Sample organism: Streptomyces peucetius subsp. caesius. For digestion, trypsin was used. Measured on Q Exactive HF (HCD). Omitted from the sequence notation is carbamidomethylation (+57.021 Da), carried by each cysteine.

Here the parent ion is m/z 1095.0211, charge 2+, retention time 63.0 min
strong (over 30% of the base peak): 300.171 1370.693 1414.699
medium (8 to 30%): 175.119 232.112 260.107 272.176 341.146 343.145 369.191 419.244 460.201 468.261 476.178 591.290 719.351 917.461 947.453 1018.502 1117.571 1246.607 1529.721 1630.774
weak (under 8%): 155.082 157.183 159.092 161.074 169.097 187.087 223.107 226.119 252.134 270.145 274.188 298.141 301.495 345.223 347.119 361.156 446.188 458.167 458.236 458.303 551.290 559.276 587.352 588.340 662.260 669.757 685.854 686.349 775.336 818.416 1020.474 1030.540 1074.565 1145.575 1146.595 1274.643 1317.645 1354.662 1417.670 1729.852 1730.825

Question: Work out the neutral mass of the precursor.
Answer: 2188.028 Da, i.e. (m/z − 1.00728) × 2.

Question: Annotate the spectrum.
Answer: 159.092 -> imm. W | 169.097 -> int PA | 175.119 -> y(1) | 232.112 -> int CV-CO | 260.107 -> int CV | 272.176 -> a(2) | 298.141 -> int PAE | 300.171 -> b(2) | 343.145 -> int CVT-H2O | 347.119 -> int WC | 361.156 -> int CVT | 419.244 -> y(3) | 446.188 -> int WCV | 460.201 -> b(3) | 476.178 -> int CVTD | 559.276 -> b(4) | 591.290 -> y(5) | 719.351 -> y(6) | 775.336 -> b(6) | 818.416 -> y(7) | 947.453 -> y(8) | 1018.502 -> y(9) | 1117.571 -> y(10) | 1246.607 -> y(11) | 1317.645 -> y(12) | 1414.699 -> y(13) | 1529.721 -> y(14) | 1630.774 -> y(15) | 1729.852 -> y(16)

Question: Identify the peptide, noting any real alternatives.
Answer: LWCVTDPAEVAEVQGDLMR (0.99)

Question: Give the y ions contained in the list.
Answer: y1, y3, y5, y6, y7, y8, y9, y10, y11, y12, y13, y14, y15 and y16.